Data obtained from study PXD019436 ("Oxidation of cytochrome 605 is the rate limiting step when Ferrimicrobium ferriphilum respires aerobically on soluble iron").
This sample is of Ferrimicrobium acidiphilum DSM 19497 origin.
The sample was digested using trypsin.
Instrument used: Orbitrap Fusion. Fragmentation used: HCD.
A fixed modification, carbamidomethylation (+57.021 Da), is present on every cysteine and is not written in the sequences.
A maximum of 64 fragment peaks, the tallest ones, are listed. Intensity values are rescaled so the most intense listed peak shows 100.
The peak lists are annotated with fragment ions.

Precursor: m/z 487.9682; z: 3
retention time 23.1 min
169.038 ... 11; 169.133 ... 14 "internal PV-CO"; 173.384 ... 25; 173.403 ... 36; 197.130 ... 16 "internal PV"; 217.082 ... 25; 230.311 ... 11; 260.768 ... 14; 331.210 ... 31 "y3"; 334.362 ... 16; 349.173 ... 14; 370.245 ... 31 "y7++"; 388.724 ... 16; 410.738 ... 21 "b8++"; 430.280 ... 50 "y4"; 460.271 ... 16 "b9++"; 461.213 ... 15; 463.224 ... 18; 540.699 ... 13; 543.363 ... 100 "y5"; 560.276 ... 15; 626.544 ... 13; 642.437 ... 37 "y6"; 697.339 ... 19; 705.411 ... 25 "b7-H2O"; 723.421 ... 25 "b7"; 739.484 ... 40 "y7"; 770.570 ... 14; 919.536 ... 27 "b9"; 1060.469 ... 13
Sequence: KVHGVTTPVIVGVR
P(correct): 90%
Share of listed intensity explained: 60%
Bond coverage: 5 of 13
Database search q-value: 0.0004
Organism: Ferrimicrobium acidiphilum